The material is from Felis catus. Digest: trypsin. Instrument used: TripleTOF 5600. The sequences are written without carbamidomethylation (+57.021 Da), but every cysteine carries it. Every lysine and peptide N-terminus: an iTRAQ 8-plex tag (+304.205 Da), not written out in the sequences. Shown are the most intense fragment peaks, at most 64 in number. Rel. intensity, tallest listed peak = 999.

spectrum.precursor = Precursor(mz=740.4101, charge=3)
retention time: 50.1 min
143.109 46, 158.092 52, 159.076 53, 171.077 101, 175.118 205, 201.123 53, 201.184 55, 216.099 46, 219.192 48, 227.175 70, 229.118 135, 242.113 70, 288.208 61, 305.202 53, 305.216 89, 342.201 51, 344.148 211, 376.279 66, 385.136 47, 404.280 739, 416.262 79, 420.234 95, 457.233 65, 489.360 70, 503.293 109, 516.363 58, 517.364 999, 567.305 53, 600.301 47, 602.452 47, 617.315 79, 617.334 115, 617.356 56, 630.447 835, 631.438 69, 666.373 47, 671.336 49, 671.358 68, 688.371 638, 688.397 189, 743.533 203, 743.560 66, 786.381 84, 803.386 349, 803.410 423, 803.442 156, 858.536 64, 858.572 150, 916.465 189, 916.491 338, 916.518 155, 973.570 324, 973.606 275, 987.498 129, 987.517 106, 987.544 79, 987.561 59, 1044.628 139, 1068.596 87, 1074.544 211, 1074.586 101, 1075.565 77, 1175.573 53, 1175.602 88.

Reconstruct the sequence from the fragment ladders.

A precursor at m/z 740.4101 with charge 3+ means a neutral mass of 2218.208 Da.

Start at 19.018 (water plus a proton) and follow the y series from the C-terminus:
y1 175.118: +156.100 = R
y2 288.208: +113.090 = L/I
y3 416.262: +128.054 = Q
y4 503.293: +87.031 = S
y5 617.334: +114.041 = N
y6 688.371: +71.037 = A
y7 803.410: +115.039 = D
y8 916.491: +113.081 = L/I
y9 987.517: +71.026 = A
y10 1074.544: +87.027 = S
y11 1175.602: +101.058 = T
Spacing between the final y ion and MH+: 1043.61 = residues not identified by this step

b series from the N-terminal end, starting value H+ (1.007):
b1 404.280: +403.273 = V with the terminal +304.21
b2 517.364: +113.084 = L/I
b3 630.447: +113.083 = L/I
b4 743.533: +113.086 = L/I
b5 858.572: +115.039 = D
b7 1044.628: +186.056 = a gap consistent with A + D, or E + G

These singly charged ions give only part of the sequence: VLLLD<gap 186.056>TSALDANSQLR. I and L are not distinguished.

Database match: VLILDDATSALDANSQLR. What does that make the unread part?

186.056 = DA (calculated 186.064)
The peptide's calculated mass is 2218.211 Da.

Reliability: firm, 99%
Explained peaks: 175.118 is y1; 288.208 is y2; 416.262 is y3; 503.293 is y4; 617.334 is y5; 688.371 is y6; 803.410 is y7; 916.491 is y8; 987.517 is y9; 1074.544 is y10; 1175.602 is y11; 404.280 is b1; 517.364 is b2; 630.447 is b3; 743.533 is b4; 858.572 is b5; 973.570 is b6; 1044.628 is b7; 158.092 is y1-NH3; 600.301 is y5-NH3; 671.336 is y6-NH3; 786.381 is y7-NH3; 376.279 is a1; 602.452 is a3; 159.076 is internal-SA; 201.123 is internal-LD-CO; 216.099 is internal-SQ; 227.175 is internal-LI; 229.118 is internal-LD; 342.201 is internal-ILD; 344.148 is internal-LDD